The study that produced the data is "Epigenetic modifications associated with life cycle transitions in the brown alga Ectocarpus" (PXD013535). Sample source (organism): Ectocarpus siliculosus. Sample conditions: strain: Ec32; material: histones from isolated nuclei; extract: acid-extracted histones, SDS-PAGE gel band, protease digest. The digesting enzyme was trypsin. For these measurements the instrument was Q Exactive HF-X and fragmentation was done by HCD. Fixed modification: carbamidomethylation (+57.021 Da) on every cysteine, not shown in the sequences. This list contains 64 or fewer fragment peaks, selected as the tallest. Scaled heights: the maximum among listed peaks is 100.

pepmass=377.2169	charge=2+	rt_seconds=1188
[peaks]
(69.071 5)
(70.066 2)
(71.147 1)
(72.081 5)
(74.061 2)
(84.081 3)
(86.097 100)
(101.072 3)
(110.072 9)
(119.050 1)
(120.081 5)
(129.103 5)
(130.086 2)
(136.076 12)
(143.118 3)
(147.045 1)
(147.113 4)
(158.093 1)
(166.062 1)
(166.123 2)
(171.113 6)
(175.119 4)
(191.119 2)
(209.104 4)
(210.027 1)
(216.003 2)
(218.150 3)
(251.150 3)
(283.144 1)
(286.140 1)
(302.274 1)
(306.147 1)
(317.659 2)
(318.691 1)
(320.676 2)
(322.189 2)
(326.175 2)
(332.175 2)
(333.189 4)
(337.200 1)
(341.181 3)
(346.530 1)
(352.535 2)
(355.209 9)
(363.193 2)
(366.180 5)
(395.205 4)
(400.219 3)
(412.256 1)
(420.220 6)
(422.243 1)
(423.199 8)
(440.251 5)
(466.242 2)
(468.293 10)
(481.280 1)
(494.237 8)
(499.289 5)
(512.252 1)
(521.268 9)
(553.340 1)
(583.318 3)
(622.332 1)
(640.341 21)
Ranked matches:
- IGDIHAK - 0.99
Calculated monoisotopic mass: 752.4181 Da | Mass error: +1.5 ppm | Backbone bonds with an ion: 6 of 6 | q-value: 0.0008
Fragment annotation: 84.08 is immonium K-NH3 | 86.10 is immonium L/I | 110.07 is immonium H | 129.10 is y1-H2O+ | 130.09 is y1-NH3+ | 143.12 is a2+ | 147.11 is y1+ | 171.11 is b2+ | 209.10 is int. HA | 218.15 is y2+ | 251.15 is int. IH | 286.14 is b3+ | 320.68 is y6++ | 322.19 is int. IHA | 337.20 is y3-H2O+ | 355.21 is y3+ | 366.18 is int. DIH | 423.20 is int. GDIH | 468.29 is y4+ | 583.32 is y5+ | 622.33 is y6-H2O+ | 640.34 is y6+